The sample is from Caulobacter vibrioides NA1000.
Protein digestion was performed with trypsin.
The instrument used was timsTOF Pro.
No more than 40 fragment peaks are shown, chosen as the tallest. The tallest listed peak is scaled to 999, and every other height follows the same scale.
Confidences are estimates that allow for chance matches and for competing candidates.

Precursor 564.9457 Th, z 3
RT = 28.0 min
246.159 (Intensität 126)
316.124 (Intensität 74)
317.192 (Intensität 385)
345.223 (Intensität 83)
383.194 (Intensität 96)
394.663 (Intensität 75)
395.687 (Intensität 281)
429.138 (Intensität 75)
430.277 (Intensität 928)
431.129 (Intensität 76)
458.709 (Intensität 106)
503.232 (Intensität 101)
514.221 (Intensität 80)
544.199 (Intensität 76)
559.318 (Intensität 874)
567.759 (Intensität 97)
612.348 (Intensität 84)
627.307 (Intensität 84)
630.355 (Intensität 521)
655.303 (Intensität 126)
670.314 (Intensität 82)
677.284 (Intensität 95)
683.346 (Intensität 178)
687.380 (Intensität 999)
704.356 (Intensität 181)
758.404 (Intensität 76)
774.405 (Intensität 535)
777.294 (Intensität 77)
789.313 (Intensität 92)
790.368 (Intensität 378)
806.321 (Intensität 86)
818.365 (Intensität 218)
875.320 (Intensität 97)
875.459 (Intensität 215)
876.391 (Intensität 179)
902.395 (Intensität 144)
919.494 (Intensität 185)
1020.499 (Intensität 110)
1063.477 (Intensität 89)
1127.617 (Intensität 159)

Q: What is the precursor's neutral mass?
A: Computed: 1691.815 Da. Method: (m/z − 1.00728) × 3.

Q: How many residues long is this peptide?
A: Length: 15 residues.

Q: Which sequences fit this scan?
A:
1) ILMHC(+57.02)YTSGAELAAR 99%

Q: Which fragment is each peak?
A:
246.159: y2
317.192: y3
429.138: internal MHC(+57.02)
430.277: y4
559.318: y5
567.759: b10++
612.348: y6-H2O
627.307: a5
630.355: y6
655.303: b5
687.380: y7
774.405: y8
790.368: y14++
818.365: b6
875.459: y9
1020.499: y10-H2O
1063.477: b9